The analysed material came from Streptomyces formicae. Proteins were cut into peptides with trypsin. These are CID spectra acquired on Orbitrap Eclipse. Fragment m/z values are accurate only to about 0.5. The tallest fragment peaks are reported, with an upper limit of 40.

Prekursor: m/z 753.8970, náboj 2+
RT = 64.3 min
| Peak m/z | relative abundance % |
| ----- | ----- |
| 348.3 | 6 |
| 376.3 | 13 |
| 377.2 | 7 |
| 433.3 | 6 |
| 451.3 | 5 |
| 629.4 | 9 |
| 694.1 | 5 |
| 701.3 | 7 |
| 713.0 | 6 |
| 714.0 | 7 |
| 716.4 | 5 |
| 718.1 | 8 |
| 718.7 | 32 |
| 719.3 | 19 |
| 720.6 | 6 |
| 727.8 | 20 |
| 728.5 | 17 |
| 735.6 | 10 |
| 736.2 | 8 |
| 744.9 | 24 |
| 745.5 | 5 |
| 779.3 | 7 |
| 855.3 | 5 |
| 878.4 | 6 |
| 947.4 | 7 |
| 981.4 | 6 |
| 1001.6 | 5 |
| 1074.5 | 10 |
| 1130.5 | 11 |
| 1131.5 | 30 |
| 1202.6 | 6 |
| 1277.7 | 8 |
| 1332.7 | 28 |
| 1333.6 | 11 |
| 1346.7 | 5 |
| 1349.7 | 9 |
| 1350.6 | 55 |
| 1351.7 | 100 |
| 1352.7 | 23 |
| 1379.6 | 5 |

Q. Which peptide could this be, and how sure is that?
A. [TMTpro]-AGPVVSWESDR 99%

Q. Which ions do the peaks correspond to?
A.
1131.5,y10
1332.7,b10
744.9,prec-H2O++
728.5,b5
376.3,b1
1333.6,b10 M+1
1130.5,b8
1074.5,y9
629.4,b4
377.2,y3
779.3,y6
348.3,a1
433.3,b2
878.4,y7
1001.6,b7

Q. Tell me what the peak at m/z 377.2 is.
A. Peak m/z 377.2 -> y3: the last 3 residues (SDR), charge 1+.

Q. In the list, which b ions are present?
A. b1, b2, b4, b5, b7, b8 and b10.